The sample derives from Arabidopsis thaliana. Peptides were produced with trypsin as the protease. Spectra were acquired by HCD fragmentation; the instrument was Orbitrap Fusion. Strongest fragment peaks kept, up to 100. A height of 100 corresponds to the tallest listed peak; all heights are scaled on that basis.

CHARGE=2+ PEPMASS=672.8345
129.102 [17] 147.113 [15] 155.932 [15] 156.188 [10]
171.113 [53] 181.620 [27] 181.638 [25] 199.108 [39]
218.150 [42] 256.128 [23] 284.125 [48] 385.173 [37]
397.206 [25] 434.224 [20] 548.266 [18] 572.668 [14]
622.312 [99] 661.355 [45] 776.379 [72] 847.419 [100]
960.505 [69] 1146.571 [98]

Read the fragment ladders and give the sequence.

Charge 2+ and m/z 672.8345 put the neutral mass of the precursor at 1343.654 Da.

y series read C-terminus first; origin at water plus a proton (19.018):
y1 147.113: +128.095 = K
y2 218.150: +71.037 = A
y4 434.224: +216.074 = a gap that could be C + L/I, or D + T, or E + S
y5 548.266: +114.042 = N
y6 661.355: +113.089 = L/I
y7 776.379: +115.024 = D
y8 847.419: +71.040 = A
y9 960.505: +113.086 = L/I
y? 1146.571: +186.066 = a gap that could be W, or A + D, or E + G
From the last y ion up to MH+: 198.09 = a gap that could be P + T

The b series goes from the N-terminus, and its starting value is a proton (1.007):
b2 199.108: +198.101 = a gap that could be P + T
b3 256.128: +57.020 = G
b4 385.173: +129.045 = E

These steps get as far as (198.101 Da)GELADLN(216.074 Da)AK, leaving the gaps open. I and L are not distinguished.

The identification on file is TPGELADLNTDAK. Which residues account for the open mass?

198.101 Da is TP, whose residues add up to 198.100.
216.074 Da is TD, whose residues add up to 216.075.
The peptide's calculated mass is 1343.657 Da.

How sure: near certain
Annotated peaks: 847.419 -> y8, 622.312 -> y12++, 1146.571 -> y11, 776.379 -> y7, 960.505 -> y9, 171.113 -> a2, 284.125 -> int(PGE), 661.355 -> y6, 218.150 -> y2, 199.108 -> b2, 385.173 -> b4, 397.206 -> int(PGEL), 256.128 -> b3, 434.224 -> y4, 548.266 -> y5, 129.102 -> y1-H2O, 147.113 -> y1